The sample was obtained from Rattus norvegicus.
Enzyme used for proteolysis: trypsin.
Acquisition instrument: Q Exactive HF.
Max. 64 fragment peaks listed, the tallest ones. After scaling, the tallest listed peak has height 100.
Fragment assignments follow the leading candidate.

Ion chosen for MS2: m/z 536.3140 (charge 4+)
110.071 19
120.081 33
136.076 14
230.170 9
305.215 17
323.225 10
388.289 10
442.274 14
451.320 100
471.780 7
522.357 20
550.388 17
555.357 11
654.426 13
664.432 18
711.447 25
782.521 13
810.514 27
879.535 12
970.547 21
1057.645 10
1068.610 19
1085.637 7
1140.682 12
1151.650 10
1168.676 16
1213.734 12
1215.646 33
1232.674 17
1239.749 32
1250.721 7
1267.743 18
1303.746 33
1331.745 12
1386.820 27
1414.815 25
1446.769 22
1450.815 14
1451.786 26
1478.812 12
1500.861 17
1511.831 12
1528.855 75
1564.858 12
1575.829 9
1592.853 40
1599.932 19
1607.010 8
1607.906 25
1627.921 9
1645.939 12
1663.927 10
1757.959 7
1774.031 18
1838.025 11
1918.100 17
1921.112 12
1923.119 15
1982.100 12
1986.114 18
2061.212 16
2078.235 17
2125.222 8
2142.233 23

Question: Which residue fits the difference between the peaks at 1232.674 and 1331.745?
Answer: Observed difference: 99.071. Matching residue: valine (V). Residue mass: 99.068.

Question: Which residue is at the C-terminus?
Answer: K, that is, lysine.

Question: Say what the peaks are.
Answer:
ion	m/z
y1	451.320
b10-CH4SO	1528.855
b10	1592.853
b7-NH3	1215.646
a8	1303.746
immonium F	120.081
b9-CH4SO	1414.815
precursor	2142.233
b6-NH3	1068.610
y3	664.432
y8	1267.743
b7	1232.674
cleaved tag	305.215
y2	550.388
b7-CH4SO	1168.676
a9	1450.815
b9	1478.812
b8	1331.745
a10	1564.858
a6	1057.645
y11-H2O	1663.927
b11-CH4SO	1627.921
b10-NH3	1575.829
b6	1085.637
y8-NH3	1250.721

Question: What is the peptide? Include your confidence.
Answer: (+304.21)-REERPLM(+15.99)VFNVK(+304.21) (confidence 99%)

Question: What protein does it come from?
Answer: Family with sequence similarity 171, member A2 (Fam171a2, D3ZT47), residues 811 to 822.